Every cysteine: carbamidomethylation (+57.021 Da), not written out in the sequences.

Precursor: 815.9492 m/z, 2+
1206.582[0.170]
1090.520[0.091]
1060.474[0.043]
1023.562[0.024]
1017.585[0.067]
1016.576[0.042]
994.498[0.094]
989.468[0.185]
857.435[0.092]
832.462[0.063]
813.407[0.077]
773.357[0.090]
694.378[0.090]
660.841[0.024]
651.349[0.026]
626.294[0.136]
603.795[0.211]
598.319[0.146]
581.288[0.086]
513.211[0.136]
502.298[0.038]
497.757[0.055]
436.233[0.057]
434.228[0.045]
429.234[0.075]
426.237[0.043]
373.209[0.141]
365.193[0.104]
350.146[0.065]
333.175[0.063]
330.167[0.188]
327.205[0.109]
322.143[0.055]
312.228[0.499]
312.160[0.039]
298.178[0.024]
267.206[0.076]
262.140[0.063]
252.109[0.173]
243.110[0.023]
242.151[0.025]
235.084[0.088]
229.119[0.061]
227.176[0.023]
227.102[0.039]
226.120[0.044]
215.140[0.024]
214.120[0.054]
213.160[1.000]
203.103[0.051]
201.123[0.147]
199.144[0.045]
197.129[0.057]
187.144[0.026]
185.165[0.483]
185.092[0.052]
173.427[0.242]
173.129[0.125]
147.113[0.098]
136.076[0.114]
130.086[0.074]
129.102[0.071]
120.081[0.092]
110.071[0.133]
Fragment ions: 110.071: imm(H), 120.081: imm(F), 129.102: y1-H2O, 130.086: y1-NH3, 136.076: imm(Y), 147.113: y1, 185.165: a2, 199.144: internal VV, 213.160: b2, 262.140: y2, 312.228: b3, 333.175: y3, 350.146: internal PDH, 434.228: y4, 497.757: y8^2, 513.211: internal PDHY, 581.288: y5, 603.795: y10^2, 626.294: internal PDHYI, 694.378: y6, 773.357: internal PDHYIF, 857.435: y7, 994.498: y8, 1206.582: y10
Best hit: IVVIPDHYIFTADK [confident, 99%]
Modified residues: none; Monoisotopic mass: 1629.8766 Da; Explained intensity: 57%; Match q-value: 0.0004; Order not shown by the fragments: I1-V2, P5-D6

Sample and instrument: The sample was taken from Arabidopsis thaliana. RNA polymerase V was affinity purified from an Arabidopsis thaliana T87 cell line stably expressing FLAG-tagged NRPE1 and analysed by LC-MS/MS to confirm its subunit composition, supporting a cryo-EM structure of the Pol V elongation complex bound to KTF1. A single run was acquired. Conditions of this sample: strain: T87 cell line; material: cultured cells; genotype: stably expressing 3xFLAG-10xHis-NRPE1 and GFP; extract: anti-FLAG affinity purified Pol V complex; medium: JPL3 medium. Digestion protease: trypsin. The fragmentation method was HCD, and the measurements were made on Q Exactive.